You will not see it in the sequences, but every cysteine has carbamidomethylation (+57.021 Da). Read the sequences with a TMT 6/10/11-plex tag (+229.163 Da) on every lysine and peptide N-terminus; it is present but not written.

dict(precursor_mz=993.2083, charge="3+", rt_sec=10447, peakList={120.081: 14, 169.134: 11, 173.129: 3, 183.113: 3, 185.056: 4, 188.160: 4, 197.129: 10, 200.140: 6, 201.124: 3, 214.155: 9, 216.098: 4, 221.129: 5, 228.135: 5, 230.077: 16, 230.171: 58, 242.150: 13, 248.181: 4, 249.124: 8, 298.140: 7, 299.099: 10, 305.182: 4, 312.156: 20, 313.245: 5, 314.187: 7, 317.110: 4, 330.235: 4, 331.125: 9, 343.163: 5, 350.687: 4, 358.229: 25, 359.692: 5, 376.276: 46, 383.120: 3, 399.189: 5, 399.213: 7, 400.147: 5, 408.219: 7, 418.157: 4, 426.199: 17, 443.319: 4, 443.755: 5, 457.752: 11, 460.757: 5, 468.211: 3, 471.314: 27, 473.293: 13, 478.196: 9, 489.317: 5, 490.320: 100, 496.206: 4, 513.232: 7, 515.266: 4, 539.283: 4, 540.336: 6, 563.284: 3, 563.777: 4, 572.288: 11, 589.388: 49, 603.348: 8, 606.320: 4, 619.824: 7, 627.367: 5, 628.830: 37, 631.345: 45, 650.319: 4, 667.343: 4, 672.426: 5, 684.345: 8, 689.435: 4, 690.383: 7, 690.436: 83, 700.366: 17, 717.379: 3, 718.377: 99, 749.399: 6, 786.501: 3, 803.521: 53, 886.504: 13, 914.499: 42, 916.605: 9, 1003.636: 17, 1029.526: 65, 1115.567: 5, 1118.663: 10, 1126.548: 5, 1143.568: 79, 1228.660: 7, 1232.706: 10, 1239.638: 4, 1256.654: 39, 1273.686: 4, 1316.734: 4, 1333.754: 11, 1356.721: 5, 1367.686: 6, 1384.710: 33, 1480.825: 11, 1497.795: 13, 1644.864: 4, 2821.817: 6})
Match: QLCSPVDNIQIFTNDSLLTVNK (prob. 99%)
Modified residues: only the fixed ones
Molecular formula: C125[13C]8H219N31[15N]2O41S
Matched intensity: 84%
Bond coverage: 20 of 21
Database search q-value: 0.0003
Protein match: Ubiquitin carboxyl-terminal hydrolase 24 (USP24, Q9UPU5)
Protein's organism: Homo sapiens
Observed mass: 2976.603 Da
Order not fixed by the main ion series: P5-V6
Ion assignments:
- 490.320: y2
- 718.377: b4
- 690.436: y4
- 1143.568: b8
- 1029.526: b7
- 230.171: tag ion
- 803.521: y5
- 589.388: y3
- 376.276: y1
- 631.345: b3
- 914.499: b6
- 1256.654: b9
- 1384.710: b10
- 471.314: b2
- 358.229: b1
- 312.156: internal PVD
- 700.366: b4-H2O
- 1003.636: y7
- 426.199: internal PVDN
- 230.077: internal DN
- 120.081: imm(F)
- 886.504: a6
- 1497.795: b11
- 473.293: y2-NH3
- 242.150: internal IQ
- 1333.754: y10
- 1480.825: y11
- 169.134: internal PV-CO
- 1118.663: y8
- 299.099: internal NDS-H2O
- 1232.706: y9
- 197.129: internal PV
- 916.605: y6
- 478.196: internal FTND
- 331.125: internal TND
- 214.155: internal IQ-CO
- 603.348: a3
- 249.124: internal FT
- 1228.660: a9
- 690.383: a4
- 200.140: internal NI-CO
- 1367.686: b10-NH3
- 343.163: internal DNI
- 1115.567: a8
- 399.189: internal SPVD
- 228.135: internal NI
- 1126.548: b8-NH3
- 221.129: internal FT-CO
- 1356.721: a10
- 672.426: y4-H2O
- 667.343: internal PVDNIQ
- 216.098: internal TN
- 1644.864: b12
- 418.157: internal TNDS
- 443.319: a2
- 539.283: internal PVDNI
- 317.110: internal NDS
- 330.235: a1
- 1316.734: y10-NH3
- 183.113: internal SL-H2O
- 201.124: internal SL
- 786.501: y5-NH3
- 173.129: internal SL-CO

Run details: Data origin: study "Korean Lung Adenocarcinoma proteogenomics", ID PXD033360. The sample analysed here came from Homo sapiens. The sample: material: lung tissue; clinical group: never-smoker lung adenocarcinoma without EGFR or ALK alteration; extract: tryptic peptides, high-pH reversed-phase fraction, global proteome; fraction: 8. Digestion protease: trypsin. Data were collected with HCD fragmentation on Q Exactive.